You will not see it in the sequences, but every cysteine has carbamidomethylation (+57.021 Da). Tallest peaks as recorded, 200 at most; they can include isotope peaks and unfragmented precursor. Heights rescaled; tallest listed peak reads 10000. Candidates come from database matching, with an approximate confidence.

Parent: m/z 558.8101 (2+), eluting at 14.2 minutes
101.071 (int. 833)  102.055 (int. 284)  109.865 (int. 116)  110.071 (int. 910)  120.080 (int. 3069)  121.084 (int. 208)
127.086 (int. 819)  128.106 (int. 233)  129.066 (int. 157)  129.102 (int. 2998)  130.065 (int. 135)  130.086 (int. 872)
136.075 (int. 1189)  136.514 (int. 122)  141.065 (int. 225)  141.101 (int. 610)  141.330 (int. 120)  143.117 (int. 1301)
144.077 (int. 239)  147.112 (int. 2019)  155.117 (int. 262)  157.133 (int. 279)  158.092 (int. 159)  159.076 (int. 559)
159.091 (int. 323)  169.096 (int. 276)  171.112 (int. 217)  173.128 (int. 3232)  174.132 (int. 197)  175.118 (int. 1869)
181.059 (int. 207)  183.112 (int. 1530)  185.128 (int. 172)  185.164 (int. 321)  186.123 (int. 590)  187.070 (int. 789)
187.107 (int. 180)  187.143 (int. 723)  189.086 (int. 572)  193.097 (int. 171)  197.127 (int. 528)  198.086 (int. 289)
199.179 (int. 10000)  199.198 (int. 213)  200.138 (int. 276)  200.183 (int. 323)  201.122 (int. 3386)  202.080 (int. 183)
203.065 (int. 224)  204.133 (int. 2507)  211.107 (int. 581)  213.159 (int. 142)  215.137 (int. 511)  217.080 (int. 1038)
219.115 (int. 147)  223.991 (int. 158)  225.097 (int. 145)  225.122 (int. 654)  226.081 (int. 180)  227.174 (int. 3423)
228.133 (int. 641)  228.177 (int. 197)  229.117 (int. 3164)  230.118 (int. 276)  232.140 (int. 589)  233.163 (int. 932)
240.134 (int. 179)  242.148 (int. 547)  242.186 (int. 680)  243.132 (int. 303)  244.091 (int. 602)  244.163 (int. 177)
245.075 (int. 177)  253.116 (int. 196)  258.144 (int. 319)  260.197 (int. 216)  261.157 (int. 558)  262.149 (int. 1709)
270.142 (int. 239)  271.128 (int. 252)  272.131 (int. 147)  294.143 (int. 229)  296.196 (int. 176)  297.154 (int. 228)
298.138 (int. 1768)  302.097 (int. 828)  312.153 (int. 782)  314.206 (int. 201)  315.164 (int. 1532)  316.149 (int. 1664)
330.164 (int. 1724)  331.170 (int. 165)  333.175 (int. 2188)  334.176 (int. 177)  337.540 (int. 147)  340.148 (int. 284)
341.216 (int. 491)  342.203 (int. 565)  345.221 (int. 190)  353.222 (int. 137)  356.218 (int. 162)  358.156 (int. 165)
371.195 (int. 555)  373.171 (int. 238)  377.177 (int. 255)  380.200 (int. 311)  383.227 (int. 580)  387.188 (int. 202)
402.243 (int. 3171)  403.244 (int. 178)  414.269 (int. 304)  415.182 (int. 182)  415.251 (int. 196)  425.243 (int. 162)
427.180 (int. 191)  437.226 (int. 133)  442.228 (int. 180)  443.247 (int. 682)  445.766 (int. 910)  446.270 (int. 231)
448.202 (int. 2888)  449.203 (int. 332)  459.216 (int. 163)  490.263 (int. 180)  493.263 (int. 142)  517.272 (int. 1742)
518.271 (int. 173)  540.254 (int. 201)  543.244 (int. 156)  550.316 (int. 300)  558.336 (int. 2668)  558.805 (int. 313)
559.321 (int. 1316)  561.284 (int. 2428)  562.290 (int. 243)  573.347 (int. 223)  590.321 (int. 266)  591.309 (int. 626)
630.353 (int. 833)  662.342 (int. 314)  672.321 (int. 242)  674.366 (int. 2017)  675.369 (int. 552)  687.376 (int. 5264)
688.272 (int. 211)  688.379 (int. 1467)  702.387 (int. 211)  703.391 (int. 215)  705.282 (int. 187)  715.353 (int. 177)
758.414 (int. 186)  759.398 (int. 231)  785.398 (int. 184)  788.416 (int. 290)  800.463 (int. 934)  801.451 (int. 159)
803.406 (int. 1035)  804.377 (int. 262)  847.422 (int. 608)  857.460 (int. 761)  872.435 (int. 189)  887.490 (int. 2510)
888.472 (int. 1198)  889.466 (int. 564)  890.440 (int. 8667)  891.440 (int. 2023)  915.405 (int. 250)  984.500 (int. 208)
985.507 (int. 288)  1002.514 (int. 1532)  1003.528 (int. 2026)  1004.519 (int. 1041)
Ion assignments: 102.055 imm E, 129.102 y_1-H2O, 130.086 y_1-NH3, 147.112 y_1, 186.123 y_2-H2O, 187.107 y_2-NH3, 199.179 a_2, 200.183 a_2 M+1, 204.133 y_2, 227.174 b_2, 228.177 b_2 M+1, 296.196 b_3-H2O, 302.097 internal-DEG, 312.153 internal-LSQ[Deamidated]-H2O, 314.206 b_3, 315.164 y_3-H2O, 316.149 y_3-NH3, 330.164 internal-LSQ[Deamidated], 331.170 internal-LSQ[Deamidated] M+1, 333.175 y_3, 334.176 y_3 M+1, 340.148 internal-LDE-H2O, 342.203 internal-LLD, 356.218 internal-Q[Deamidated]LL, 358.156 internal-LDE, 415.182 internal-LDEG, 415.251 a_4, 443.247 b_4, 448.202 y_4, 449.203 y_4 M+1, 493.263 y_9-H2O^2, 558.805 precursor^2, 561.284 y_5, 562.290 y_5 M+1, 674.366 y_6, 675.369 y_6 M+1, 785.398 y_7-H2O, 803.406 y_7, 872.435 y_8-H2O, 890.440 y_8, 891.440 y_8 M+1, 985.507 y_9-H2O, 1003.528 y_9
Assignment: ILSQ[Deamidated]LLDEGK
Estimated confidence: 99%
Modifications: deamidation on Q4
Molecular formula: C49H85N11O18
Monoisotopic mass: 1115.6074 Da
Error: -1.6 ppm
Share of listed intensity explained: 42%
Protein: Putative bifunctional amine oxidase DDB_G0291301 (DDB_G0291301, Q54EW2)
Protein positions: 386-395
Species: Dictyostelium discoideum
Precursor neutral mass: 1115.606 Da
Order taken from the database: none

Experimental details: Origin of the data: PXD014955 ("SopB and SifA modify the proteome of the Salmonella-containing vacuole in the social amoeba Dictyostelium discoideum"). The study covers Dictyostelium discoideum and Salmonella enterica subsp. enterica serovar Typhimurium str. 14028S. Recorded for this sample: fraction: gel slice 3. For digestion, trypsin was used. Fragmentation by HCD; spectra measured on Q Exactive.